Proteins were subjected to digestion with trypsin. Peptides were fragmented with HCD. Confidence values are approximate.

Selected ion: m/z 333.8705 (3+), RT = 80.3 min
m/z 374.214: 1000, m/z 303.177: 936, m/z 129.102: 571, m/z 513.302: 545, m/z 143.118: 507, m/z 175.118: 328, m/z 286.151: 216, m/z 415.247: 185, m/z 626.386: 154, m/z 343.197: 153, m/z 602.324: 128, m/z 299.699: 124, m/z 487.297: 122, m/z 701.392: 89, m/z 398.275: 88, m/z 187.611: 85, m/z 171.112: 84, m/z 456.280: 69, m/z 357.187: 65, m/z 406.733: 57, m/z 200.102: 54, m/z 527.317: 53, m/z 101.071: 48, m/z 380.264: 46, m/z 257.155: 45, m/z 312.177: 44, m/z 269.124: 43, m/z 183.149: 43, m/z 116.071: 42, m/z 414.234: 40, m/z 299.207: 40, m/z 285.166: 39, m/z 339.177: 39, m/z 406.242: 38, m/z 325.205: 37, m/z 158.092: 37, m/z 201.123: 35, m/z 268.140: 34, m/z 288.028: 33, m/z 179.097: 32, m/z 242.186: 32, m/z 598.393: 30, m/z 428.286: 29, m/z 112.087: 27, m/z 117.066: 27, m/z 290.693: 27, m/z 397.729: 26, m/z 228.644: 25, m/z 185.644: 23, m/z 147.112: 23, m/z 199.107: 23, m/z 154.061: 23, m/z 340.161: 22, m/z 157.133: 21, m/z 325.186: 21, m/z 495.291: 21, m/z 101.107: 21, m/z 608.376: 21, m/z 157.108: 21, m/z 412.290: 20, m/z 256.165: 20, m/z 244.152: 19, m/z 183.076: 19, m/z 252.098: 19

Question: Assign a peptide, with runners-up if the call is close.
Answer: GLKVDLAQR, firm

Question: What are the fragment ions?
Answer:
y1 175.118
y2 303.177
y3 374.214
y3++ 187.611
y4 487.297
y4++ 244.152
y5 602.324
y6 701.392
y7++ 415.247
b2 171.112
b3 299.207
b4 398.275
b5 513.302
b5++ 257.155
b6 626.386
y1-H2O 157.108
y1-NH3 158.092
y2-H2O 285.166
y2-NH3 286.151
y3-NH3 357.187
y3-NH3++ 179.097
y7-H2O++ 406.242
y7-NH3++ 406.733
b4-H2O 380.264
b5-H2O 495.291
b6-H2O 608.376
a2 143.118
a6 598.393
int AQ 200.102
int LK 242.186
int KVD 343.197
int LKVD 456.280
imm Q 101.071
imm K 101.107
imm R-NH3 112.087